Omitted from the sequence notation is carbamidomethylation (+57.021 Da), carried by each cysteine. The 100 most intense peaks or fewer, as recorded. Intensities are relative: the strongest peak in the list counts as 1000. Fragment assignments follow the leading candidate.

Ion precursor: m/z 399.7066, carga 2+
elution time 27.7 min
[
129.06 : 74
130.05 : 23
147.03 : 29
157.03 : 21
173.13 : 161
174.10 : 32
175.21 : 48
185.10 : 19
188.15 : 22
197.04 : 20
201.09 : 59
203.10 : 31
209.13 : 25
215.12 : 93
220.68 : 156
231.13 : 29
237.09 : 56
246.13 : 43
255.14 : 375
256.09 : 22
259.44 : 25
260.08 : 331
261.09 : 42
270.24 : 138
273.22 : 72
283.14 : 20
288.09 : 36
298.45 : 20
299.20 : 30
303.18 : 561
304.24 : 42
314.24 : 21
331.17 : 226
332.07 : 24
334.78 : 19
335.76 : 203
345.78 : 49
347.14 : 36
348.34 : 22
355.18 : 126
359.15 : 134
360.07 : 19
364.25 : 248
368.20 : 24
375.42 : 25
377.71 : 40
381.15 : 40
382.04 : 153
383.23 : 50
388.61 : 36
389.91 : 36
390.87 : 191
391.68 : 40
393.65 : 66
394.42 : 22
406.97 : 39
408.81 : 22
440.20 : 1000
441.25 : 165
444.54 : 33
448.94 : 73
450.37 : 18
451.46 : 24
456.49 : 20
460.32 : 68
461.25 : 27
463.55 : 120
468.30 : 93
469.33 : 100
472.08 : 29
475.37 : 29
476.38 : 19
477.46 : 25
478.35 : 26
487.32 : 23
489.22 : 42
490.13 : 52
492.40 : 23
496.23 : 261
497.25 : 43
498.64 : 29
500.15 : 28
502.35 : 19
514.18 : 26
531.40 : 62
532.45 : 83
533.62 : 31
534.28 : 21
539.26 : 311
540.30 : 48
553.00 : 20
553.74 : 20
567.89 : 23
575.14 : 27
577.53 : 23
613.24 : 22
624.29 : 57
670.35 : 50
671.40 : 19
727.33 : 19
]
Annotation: 440.20 = y4 | 303.18 = y3 | 260.08 = b3 | 539.26 = y5 | 496.23 = b5 | 364.25 = y7^2+ | 331.17 = a4 | 335.76 = y6^2+ | 390.87 = prec-H2O^2+ | 441.25 = y4 isotope | 220.68 = y4^2+ | 270.24 = y5^2+ | 359.15 = b4 | 129.06 = b2 | 624.29 = b7 | 670.35 = y6 | 540.30 = y5 isotope | 497.25 = b5 isotope | 246.13 = y2 | 671.40 = y6 isotope | 360.07 = b4 isotope
Sequence: AGMVHGAR (confidence 99%)
Mods: none
Precursor mass error: +2.5 ppm
Share of listed intensity explained: 55%
Cleavages seen: 7 of 7
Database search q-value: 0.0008
Precursor neutral mass: 797.399 Da
Peptide ends: one end was not made by the enzyme
Order taken from the database: none

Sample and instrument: Sample species: Cutibacterium granulosum DSM 20700. The sample was digested using trypsin. Instrument: Orbitrap Fusion Lumos, CID. Fragments were measured at unit resolution, so match them within 0.5 m/z.